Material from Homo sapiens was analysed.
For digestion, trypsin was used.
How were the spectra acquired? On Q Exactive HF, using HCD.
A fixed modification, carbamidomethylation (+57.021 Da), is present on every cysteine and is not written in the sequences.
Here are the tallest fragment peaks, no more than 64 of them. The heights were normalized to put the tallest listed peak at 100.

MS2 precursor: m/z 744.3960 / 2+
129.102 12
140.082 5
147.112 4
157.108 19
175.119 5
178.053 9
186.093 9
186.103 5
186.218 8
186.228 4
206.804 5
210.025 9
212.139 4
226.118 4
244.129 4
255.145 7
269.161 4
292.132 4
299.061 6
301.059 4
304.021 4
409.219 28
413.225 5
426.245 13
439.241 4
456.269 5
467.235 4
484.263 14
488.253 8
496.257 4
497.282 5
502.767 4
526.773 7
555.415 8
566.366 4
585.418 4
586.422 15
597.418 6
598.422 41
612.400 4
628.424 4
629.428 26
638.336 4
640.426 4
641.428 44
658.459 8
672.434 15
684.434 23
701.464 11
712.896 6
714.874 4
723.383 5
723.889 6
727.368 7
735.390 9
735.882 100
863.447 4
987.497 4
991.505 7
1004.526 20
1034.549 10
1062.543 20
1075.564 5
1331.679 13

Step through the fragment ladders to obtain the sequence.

The neutral mass calculated from the precursor m/z 744.3960 and charge 2+ is 1486.777 Da.

The y series is read from the C-terminus and starts from water plus a proton (19.018):
y1 175.119: +156.101 = R
y 426.245: +251.126 = a stretch of undetermined residues
y 497.282: +71.037 = A
y 1004.526: +507.244 = a stretch of undetermined residues
y 1075.564: +71.038 = A
y 1331.679: +256.115 = a mass that would fit Q + Q
End of the y ladder to MH+: 156.11 = R

Starting from a proton (1.007), the b series reads from the N-terminus:
b 413.225: +412.218 = a stretch of undetermined residues
b 484.263: +71.038 = A
b 638.336: +154.073 = a gap that could be G + P
b 735.390: +97.054 = P
b 863.447: +128.057 = Q
b 991.505: +128.058 = Q
b 1062.543: +71.038 = A

From these steps alone: R[256.115]A[154.073]PQQA[251.126]R.

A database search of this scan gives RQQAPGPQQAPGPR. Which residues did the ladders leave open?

Gap 256.115 -> QQ (256.117)
Gap 154.073 -> PG (154.074)
Gap 251.126 -> PGP (251.127)
The whole peptide comes to 1486.775 Da, against 1486.777 measured.

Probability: 0.99
Fragment matches: 157.108 -> y1-H2O, 175.119 -> y1, 226.118 -> internal PQ, 255.145 -> y2-NH3, 409.219 -> y4-NH3, 413.225 -> b3, 426.245 -> y4, 456.269 -> a4, 467.235 -> b4-NH3, 484.263 -> b4, 496.257 -> b9++, 497.282 -> y5, 502.767 -> y10++, 638.336 -> b6, 735.390 -> b7, 735.882 -> parent-NH3++, 863.447 -> b8, 987.497 -> y10-NH3, 991.505 -> b9, 1004.526 -> y10, 1034.549 -> a10, 1062.543 -> b10, 1075.564 -> y11, 1331.679 -> y13